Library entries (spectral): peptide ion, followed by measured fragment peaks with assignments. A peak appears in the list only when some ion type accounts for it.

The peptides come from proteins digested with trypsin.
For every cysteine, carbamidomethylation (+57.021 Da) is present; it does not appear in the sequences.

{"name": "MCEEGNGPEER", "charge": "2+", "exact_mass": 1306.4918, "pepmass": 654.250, "mz": [104.05,292.08,421.13,530.26,570.25,587.28,684.31,701.33,758.35,887.39,998.41,1016.44,1176.46], "int": [16,44,23,31,17,72,13,33,56,100,54,84,28], "annotation": ["M immonium","b(2)","b(3)","y(4)","y(5)-NH3","y(5)","y(6)-NH3","y(6)","y(7)","y(8)","y(9)-H2O","y(9)","y(10)"]}
Confidence: secure, 99%

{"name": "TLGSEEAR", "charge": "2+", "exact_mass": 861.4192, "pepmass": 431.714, "mz": [187.14,246.15,372.19,504.24,591.27,648.30,761.39], "int": [82,13,11,9,14,100,9], "annotation": ["a(2)","y(2)","y(7)-H2O++","y(4)","y(5)","y(6)","y(7)"]}
Confidence: secure, 99%